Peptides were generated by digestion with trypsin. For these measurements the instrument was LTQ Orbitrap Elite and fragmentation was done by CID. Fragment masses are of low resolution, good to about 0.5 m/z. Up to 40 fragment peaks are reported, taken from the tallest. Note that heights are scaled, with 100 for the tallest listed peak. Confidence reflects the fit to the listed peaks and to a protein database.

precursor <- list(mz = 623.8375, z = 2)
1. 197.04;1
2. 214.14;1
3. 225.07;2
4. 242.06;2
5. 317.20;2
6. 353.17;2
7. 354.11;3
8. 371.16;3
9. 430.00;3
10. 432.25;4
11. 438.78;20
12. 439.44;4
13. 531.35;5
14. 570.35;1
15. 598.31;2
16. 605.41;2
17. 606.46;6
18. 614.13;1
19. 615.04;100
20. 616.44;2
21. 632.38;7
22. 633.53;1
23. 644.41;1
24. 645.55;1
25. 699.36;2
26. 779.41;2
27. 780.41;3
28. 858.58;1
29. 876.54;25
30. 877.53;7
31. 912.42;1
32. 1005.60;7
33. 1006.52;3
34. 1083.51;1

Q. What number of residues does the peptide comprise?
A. 11 amino acid residues.

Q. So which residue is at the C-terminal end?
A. Residue: lysine (K).

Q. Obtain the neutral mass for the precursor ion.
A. 1245.660 Da = 2 × (m/z − 1.00728).

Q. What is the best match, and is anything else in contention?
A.
1. QLEPFTVDGIK [99%]

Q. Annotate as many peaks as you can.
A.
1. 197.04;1 ?
2. 214.14;1 a2
3. 225.07;2 b2-NH3
4. 242.06;2 b2
5. 317.20;2 y3
6. 353.17;2 b3-H2O
7. 354.11;3 b3-NH3
8. 371.16;3 b3
9. 430.00;3 ?
10. 432.25;4 y4
11. 438.78;20 y8 2+
12. 439.44;4 ?
13. 531.35;5 y5
14. 570.35;1 ?
15. 598.31;2 b5-NH3
16. 605.41;2 ?
17. 606.46;6 ?
18. 614.13;1 ?
19. 615.04;100 precursor-H2O 2+
20. 616.44;2 ?
21. 632.38;7 y6
22. 633.53;1 y6 13C
23. 644.41;1 ?
24. 645.55;1 ?
25. 699.36;2 b6-NH3
26. 779.41;2 y7
27. 780.41;3 ?
28. 858.58;1 ?
29. 876.54;25 y8
30. 877.53;7 y8 13C
31. 912.42;1 b8-H2O
32. 1005.60;7 y9
33. 1006.52;3 y9 13C
34. 1083.51;1 b10-NH3

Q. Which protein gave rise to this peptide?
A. Glutamate--tRNA ligase (gltX, A0A7V9Z9Y7), residues 421 to 431.